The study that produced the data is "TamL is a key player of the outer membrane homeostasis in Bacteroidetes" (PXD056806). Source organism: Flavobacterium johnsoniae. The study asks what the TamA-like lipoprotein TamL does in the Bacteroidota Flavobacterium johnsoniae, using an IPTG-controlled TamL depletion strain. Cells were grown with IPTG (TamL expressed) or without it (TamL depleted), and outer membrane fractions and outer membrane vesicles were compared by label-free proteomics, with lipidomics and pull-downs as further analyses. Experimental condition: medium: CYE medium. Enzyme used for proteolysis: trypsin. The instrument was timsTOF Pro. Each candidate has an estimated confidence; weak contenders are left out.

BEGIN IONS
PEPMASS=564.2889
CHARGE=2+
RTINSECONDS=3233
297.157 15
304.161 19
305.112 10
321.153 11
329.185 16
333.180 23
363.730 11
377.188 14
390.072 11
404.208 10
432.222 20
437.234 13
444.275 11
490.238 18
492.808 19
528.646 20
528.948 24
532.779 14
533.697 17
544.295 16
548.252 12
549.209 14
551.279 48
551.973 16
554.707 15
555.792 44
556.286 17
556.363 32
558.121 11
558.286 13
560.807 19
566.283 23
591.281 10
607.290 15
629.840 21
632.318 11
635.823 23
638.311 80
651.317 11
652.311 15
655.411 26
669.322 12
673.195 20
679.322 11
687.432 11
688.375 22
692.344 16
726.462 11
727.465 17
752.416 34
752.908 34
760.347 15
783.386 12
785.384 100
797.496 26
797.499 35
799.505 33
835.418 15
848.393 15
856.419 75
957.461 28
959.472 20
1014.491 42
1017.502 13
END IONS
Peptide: LGTAFSFAGEK
Match confidence: secure, 99%
Not ruled out: none in contention
PTMs: none | Theoretical neutral mass: 1126.5659 Da | Explained intensity: 29% | Bonds covered: 8 of 10 | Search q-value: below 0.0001 | Organism: Flavobacterium johnsoniae | Neutral mass: 1126.563 Da | Order not shown by the fragments: G9-K11
Interpreted peaks:
* 333.18 = y3
* 404.21 = y4
* 551.28 = y5
* 638.31 = y6
* 785.38 = y7
* 856.42 = y8
* 957.46 = y9
* 1014.49 = y10